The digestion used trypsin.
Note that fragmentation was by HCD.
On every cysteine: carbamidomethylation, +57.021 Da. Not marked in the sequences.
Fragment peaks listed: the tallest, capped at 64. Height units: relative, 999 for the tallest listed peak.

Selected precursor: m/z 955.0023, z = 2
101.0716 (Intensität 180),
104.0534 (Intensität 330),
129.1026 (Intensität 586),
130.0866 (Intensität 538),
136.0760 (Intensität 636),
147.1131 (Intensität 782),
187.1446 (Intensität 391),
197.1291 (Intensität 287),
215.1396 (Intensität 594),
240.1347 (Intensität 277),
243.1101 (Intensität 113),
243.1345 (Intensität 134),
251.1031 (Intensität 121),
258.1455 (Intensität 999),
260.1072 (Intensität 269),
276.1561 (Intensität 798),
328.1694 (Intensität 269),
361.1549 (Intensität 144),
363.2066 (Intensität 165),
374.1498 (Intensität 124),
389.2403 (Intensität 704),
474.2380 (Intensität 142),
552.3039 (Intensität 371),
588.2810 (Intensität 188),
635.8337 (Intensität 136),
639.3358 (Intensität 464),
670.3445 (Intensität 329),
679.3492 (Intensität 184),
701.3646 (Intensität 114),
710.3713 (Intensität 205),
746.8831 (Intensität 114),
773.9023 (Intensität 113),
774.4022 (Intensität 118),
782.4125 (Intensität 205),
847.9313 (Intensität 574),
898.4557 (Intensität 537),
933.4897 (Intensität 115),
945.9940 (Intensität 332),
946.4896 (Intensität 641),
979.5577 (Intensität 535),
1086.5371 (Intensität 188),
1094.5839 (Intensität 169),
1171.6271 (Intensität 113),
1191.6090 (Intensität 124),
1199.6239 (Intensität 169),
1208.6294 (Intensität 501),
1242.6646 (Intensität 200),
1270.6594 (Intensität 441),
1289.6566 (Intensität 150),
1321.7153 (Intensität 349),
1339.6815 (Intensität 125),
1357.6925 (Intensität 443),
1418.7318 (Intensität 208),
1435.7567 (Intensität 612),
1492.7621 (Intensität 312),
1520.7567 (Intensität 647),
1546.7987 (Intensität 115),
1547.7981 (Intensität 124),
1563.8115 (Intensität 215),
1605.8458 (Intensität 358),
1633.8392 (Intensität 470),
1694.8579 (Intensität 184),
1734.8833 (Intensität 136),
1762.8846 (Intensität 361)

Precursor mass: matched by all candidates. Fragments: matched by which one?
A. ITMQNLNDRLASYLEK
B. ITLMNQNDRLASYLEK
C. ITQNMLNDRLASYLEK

It's A: ITMQNLNDRLASYLEK.

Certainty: 99%
Assigned peaks:
y1: 147.1131
y2: 276.1561
y3: 389.2403
y4: 552.3039
y5: 639.3358
y6: 710.3713
y8: 979.5577
y9: 1094.5839
y10: 1208.6294
y11: 1321.7153
y12: 1435.7567
y13: 1563.8115
y13++: 782.4125
y14: 1694.8579
y14++: 847.9313
y15++: 898.4557
b2: 215.1396
b4: 474.2380
b5: 588.2810
b6: 701.3646
b9: 1086.5371
b10: 1199.6239
b11: 1270.6594
b11++: 635.8337
b12: 1357.6925
b12++: 679.3492
b13: 1520.7567
b14: 1633.8392
b15: 1762.8846
y1-H2O: 129.1026
y1-NH3: 130.0866
y2-H2O: 258.1455
y10-NH3: 1191.6090
y12-NH3: 1418.7318
y13-NH3: 1546.7987
y13-NH3++: 773.9023
b2-H2O: 197.1291
b3-H2O: 328.1694
b12-H2O: 1339.6815
b12-H2O++: 670.3445
a2: 187.1446
a10: 1171.6271
a11: 1242.6646
a13: 1492.7621
a14: 1605.8458
a15: 1734.8833
prec-H2O++: 945.9940
prec-NH3++: 946.4896
internal-QN: 243.1101
internal-LE: 243.1345
internal-SY: 251.1031
internal-MQ: 260.1072
internal-TMQ: 361.1549
internal-MQN: 374.1498
Imm-Q: 101.0716
Imm-M: 104.0534
Imm-Y: 136.0760
y13-NH3++ iso1: 774.4022
y13-NH3 iso1: 1547.7981